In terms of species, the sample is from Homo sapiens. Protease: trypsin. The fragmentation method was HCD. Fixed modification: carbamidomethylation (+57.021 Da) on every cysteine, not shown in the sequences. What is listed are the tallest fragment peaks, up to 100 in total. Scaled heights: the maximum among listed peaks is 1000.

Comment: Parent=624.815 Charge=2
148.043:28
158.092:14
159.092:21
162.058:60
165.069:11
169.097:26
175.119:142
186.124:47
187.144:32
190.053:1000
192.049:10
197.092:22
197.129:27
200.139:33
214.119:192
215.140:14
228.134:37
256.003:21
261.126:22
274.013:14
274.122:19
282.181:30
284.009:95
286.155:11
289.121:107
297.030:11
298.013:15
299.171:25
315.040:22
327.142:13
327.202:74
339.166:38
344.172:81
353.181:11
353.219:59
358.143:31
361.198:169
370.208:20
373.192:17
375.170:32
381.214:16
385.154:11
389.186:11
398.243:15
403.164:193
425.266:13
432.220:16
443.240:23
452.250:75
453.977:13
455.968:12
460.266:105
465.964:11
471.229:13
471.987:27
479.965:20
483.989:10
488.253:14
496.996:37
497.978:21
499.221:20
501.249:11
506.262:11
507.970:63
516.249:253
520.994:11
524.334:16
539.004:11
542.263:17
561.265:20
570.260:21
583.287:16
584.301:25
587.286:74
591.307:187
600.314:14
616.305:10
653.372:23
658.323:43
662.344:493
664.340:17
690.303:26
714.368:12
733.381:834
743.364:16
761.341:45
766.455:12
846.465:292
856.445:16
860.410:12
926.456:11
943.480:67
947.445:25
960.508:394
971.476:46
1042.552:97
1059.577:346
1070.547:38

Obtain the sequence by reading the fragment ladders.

Precursor neutral mass is 1247.615 Da (m/z 624.815, charge state 2+).

y series, C-terminal end first, starting from the mass of water plus a proton (19.018):
y1 175.119: +156.101 = R
y2 361.198: +186.079 = W
y3 460.266: +99.068 = V
y4 591.307: +131.041 = M
y5 662.344: +71.037 = A
y6 733.381: +71.037 = A
y7 846.465: +113.084 = L/I
y8 960.508: +114.043 = N
y9 1059.577: +99.069 = V
End of the y ladder to MH+: 189.05 = M(+15.99) with the terminal +42.01

Here is the b series, read from the N-terminus and starting from a proton (1.007):
b1 190.053: +189.046 = M(+15.99) with the terminal +42.01
b2 289.121: +99.068 = V
b3 403.164: +114.043 = N
b4 516.249: +113.085 = L/I
b5 587.286: +71.037 = A
b6 658.323: +71.037 = A

The matching peptide is [Acetyl]-M[Oxidation]VNLAAMVWR; 1247.615 Da is its calculated mass. The steps do not tell L from I, so the letters chosen there are not shown by the ladders.

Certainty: 99%
Peak identities:
175.12 → y1
361.20 → y2
460.27 → y3
591.31 → y4
662.34 → y5
733.38 → y6
846.47 → y7
960.51 → y8
1059.58 → y9
190.05 → b1
289.12 → b2
403.16 → b3
516.25 → b4
587.29 → b5
658.32 → b6
158.09 → y1-NH3
344.17 → y2-NH3
443.24 → y3-NH3
943.48 → y8-NH3
1042.55 → y9-NH3
339.17 → b3-CH4SO
385.15 → b3-H2O
452.25 → b4-CH4SO
499.22 → b4-NH3
570.26 → b5-NH3
162.06 → a1
261.13 → a2
375.17 → a3
488.25 → a4
616.31 → parent-NH3^2
186.12 → internal-VN-CO
200.14 → internal-NL-CO
214.12 → internal-VN
228.13 → internal-NL
274.12 → internal-AAM
286.16 → internal-VW
299.17 → internal-NLA
327.20 → internal-VNL
370.21 → internal-NLAA
373.19 → internal-AAMV
398.24 → internal-VNLA
159.09 → immonium W